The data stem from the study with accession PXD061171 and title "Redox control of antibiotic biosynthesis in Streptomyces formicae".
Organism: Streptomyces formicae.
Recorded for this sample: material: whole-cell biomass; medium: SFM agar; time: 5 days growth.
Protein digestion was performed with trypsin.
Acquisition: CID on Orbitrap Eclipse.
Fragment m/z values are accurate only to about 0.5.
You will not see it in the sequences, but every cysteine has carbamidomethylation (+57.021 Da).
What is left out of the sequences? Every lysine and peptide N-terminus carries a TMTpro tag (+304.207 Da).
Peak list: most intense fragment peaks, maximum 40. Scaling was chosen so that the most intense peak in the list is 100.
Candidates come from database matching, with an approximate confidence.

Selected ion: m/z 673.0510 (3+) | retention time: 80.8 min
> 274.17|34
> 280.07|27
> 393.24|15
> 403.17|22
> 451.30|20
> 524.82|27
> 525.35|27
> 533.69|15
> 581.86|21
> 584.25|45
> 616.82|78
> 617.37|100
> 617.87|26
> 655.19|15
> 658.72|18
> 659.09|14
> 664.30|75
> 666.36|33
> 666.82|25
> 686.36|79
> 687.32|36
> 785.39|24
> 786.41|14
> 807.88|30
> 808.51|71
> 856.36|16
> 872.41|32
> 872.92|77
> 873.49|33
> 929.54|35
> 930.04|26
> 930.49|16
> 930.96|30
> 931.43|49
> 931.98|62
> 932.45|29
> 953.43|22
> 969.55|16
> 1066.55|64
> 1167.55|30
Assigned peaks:
274.17 → y2
403.17 → y3
686.36 → y6
785.39 → y7
393.24 → y7(2+)
856.36 → y8
969.55 → y9
524.82 → b6(2+)
616.82 → b8(2+)
666.36 → b9(2+)
807.88 → b12(2+)
872.92 → b13(2+)
687.32 → y6+i
786.41 → y7+i
Likeliest peptide: RFPTLELAVPADEVR
Assignment confidence: 90%
Modifications: only the fixed ones
Calculated monoisotopic mass: 2016.1329 Da
Precursor mass error: -0.8 ppm
Bond coverage: 6 of 14
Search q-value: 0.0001
From protein: Putative cytochrome P450 hydroxylase (KY5_3091c, A0A291Q8T4)
Residues: 373-387
Observed mass: 2016.131 Da
Stretches of unproven order: R1-E6, P10-D12, V14-R15